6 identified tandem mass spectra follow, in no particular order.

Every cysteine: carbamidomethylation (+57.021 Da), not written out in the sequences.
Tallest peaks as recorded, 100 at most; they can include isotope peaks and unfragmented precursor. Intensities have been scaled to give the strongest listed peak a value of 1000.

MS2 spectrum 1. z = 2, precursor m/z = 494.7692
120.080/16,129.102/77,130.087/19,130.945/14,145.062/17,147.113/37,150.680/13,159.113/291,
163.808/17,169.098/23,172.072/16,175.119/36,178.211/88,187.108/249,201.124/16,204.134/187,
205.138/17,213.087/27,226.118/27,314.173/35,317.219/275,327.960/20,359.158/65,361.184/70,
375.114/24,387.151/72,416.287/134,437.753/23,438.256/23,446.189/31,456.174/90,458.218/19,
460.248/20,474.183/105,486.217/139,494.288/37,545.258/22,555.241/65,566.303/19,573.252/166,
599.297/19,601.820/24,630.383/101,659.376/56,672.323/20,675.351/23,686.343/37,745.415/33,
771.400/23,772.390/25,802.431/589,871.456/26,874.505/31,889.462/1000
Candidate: VSGDDVVIGK
Certainty: 0.99
Mods: none; Formula: C42H73N11O16; Theoretical neutral mass: 987.5237 Da; Matched intensity: 82%
Peak labels: 129.102 is y1-H2O+; 130.087 is y1-NH3+; 145.062 is int. SG; 147.113 is y1+; 159.113 is a2+; 169.098 is b2-H2O+; 187.108 is b2+; 204.134 is y2+; 205.138 is y2+ 13C; 226.118 is b3-H2O+; 314.173 is int. DVV; 317.219 is y3+; 359.158 is b4+; 375.114 is int. SGDD; 387.151 is int. GDDV; 416.287 is y4+; 446.189 is a5+; 456.174 is b5-H2O+; 474.183 is b5+; 545.258 is a6+; 555.241 is b6-H2O+; 573.252 is b6+; 630.383 is y6+; 672.323 is b7+; 745.415 is y7+; 802.431 is y8+; 871.456 is y9-H2O+; 889.462 is y9+

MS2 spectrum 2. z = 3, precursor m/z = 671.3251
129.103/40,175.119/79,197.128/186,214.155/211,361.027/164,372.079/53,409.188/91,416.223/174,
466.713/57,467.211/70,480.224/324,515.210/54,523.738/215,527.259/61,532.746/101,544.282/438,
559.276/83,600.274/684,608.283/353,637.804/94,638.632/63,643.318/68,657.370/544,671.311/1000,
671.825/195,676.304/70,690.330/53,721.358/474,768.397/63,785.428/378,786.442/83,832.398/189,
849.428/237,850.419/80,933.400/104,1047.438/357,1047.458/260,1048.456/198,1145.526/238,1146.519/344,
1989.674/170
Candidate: QLEQAHNENVQLQASM(ox)R
Certainty: 0.90
Mods: oxidation on M16; Formula: C81H134N28O30S; Theoretical neutral mass: 2010.9541 Da; Matched intensity: 59%
Peak labels: 175.119 is y1+; 214.155 is a2+; 409.188 is y3+; 416.223 is y4-CH4SO+; 466.713 is b8-H2O++; 467.211 is b8-NH3++; 480.224 is y4+; 523.738 is b9-H2O++; 532.746 is b9++; 544.282 is y5-CH4SO+; 608.283 is y5+; 657.370 is y6-CH4SO+; 690.330 is b6-NH3+; 721.358 is y6+; 785.428 is y7-CH4SO+; 832.398 is y7-NH3+; 849.428 is y7+; 933.400 is b8-NH3+; 1047.458 is b9-NH3+; 1048.456 is b9-NH3+ 13C; 1145.526 is b10-H2O+; 1146.519 is b10-NH3+

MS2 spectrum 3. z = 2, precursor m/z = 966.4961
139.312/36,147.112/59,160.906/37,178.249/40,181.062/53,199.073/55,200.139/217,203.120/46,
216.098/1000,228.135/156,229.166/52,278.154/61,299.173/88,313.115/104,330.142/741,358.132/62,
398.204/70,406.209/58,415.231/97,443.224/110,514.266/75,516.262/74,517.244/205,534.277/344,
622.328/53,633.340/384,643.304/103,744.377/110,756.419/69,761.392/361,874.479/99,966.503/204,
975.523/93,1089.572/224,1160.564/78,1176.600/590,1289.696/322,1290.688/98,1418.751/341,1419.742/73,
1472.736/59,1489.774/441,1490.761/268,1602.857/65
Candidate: SQNIAELSNTIQVQQMK
Certainty: 0.99
Mods: none; Formula: C80H138N24O29S; Theoretical neutral mass: 1930.9782 Da; Matched intensity: 87%
Peak labels: 147.112 is y1+; 199.073 is b2-NH3+; 200.139 is int. NI-CO; 216.098 is b2+; 228.135 is int. NI; 278.154 is y2+; 299.173 is int. NIA; 313.115 is b3-NH3+; 330.142 is b3+; 406.209 is y3+; 415.231 is a4+; 443.224 is b4+; 514.266 is b5+; 516.262 is y4-H2O+; 517.244 is y4-NH3+; 534.277 is y4+; 633.340 is y5+; 643.304 is b6+; 744.377 is y6-NH3+; 761.392 is y6+; 874.479 is y7+; 966.503 is parent++; 975.523 is y8+; 1089.572 is y9+; 1176.600 is y10+; 1289.696 is y11+; 1418.751 is y12+; 1472.736 is y13-NH3+; 1489.774 is y13+; 1602.857 is y14+

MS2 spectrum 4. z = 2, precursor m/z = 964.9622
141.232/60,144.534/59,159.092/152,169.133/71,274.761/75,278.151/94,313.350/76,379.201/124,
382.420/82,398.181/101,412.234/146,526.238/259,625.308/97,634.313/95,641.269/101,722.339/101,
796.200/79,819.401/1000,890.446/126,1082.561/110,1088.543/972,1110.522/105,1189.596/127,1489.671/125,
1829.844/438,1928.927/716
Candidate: VPGWGQDTPTAPTQNTMK
Certainty: 0.99
Mods: none; Formula: C83H129N23O28S; Theoretical neutral mass: 1927.9098 Da; Matched intensity: 86%
Peak labels: 159.092 is imm W; 169.133 is a2+; 278.151 is y2+; 379.201 is y3+; 398.181 is int. PGWG; 526.238 is int. PGWGQ; 625.308 is b6+; 641.269 is int. PGWGQD; 722.339 is y6+; 819.401 is y7+; 890.446 is y8+; 1088.543 is y10+; 1110.522 is b11+; 1189.596 is y11+; 1489.671 is y14+; 1829.844 is y17+; 1928.927 is parent+

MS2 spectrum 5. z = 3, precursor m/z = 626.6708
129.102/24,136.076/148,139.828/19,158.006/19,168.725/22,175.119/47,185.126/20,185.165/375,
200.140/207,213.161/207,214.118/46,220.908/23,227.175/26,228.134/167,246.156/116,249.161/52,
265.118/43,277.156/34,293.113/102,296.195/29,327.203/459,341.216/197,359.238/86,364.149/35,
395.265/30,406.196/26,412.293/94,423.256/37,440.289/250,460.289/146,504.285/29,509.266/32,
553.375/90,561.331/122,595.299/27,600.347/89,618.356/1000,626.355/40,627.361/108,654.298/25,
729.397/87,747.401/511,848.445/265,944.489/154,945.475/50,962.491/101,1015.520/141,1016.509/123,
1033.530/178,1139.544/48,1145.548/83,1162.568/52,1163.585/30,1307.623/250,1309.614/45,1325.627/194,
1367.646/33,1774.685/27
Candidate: IVNLIYEANTEGTTIAR
Certainty: 0.99
Mods: none; Formula: C82H136N22O28; Theoretical neutral mass: 1876.9894 Da; Matched intensity: 91%
Peak labels: 136.076 is imm Y; 175.119 is y1+; 185.165 is a2+; 200.140 is int. NL-CO; 213.161 is b2+; 214.118 is int. VN; 227.175 is int. LI; 228.134 is int. NL; 246.156 is y2+; 249.161 is int. IY-CO; 265.118 is int. YE-CO; 277.156 is int. IY; 293.113 is int. YE; 327.203 is b3+; 341.216 is int. NLI; 359.238 is y3+; 364.149 is int. YEA; 406.196 is int. IYE; 412.293 is a4+; 423.256 is b4-NH3+; 440.289 is b4+; 460.289 is y4+; 504.285 is int. NLIY; 553.375 is b5+; 561.331 is y5+; 600.347 is y6-H2O+; 618.356 is y6+; 729.397 is y7-H2O+; 747.401 is y7+; 848.445 is y8+; 944.489 is y9-H2O+; 945.475 is y9-NH3+; 962.491 is y9+; 1015.520 is y10-H2O+; 1016.509 is y10-NH3+; 1033.530 is y10+; 1145.548 is y11-NH3+; 1162.568 is y11+; 1307.623 is y12-H2O+; 1325.627 is y12+

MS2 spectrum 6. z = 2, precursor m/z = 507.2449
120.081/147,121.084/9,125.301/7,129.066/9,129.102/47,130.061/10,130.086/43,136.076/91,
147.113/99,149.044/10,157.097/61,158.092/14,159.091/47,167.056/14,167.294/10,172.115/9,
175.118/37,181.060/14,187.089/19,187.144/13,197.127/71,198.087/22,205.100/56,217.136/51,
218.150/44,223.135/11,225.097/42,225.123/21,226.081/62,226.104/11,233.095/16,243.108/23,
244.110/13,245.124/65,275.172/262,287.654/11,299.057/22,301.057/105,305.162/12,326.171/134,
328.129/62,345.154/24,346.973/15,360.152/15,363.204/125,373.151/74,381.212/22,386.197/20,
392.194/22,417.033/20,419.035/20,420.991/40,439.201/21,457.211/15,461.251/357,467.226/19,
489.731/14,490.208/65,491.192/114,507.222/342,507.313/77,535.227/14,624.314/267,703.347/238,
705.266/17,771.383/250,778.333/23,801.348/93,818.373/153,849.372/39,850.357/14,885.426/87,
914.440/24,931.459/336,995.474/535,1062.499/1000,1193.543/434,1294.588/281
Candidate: QNFYWGAK
Certainty: 0.99
Mods: none; Formula: C49H64N12O12; Theoretical neutral mass: 1012.4767 Da; Matched intensity: 29%
Peak labels: 120.081 is imm F; 121.084 is imm F 13C; 129.102 is y1-H2O+; 130.086 is y1-NH3+; 136.076 is imm Y; 147.113 is y1+; 159.091 is imm W; 218.150 is y2+; 225.097 is b2-H2O+; 226.081 is b2-NH3+; 243.108 is b2+; 275.172 is y3+; 373.151 is b3-NH3+; 386.197 is y6++; 461.251 is y4+; 535.227 is b4-H2O+; 624.314 is y5+; 771.383 is y6+; 778.333 is b6-H2O+; 849.372 is b7-H2O+; 850.357 is b7-NH3+; 885.426 is y7+

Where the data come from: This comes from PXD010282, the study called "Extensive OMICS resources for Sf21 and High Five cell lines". Species listed for the study: Spodoptera frugiperda and Trichoplusia ni. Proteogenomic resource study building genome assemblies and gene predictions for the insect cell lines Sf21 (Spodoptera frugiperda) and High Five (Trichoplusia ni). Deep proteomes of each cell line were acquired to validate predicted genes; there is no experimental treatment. For digestion, trypsin was used. Where isotope peaks gave a fragment's charge, it was converted to its singly charged m/z.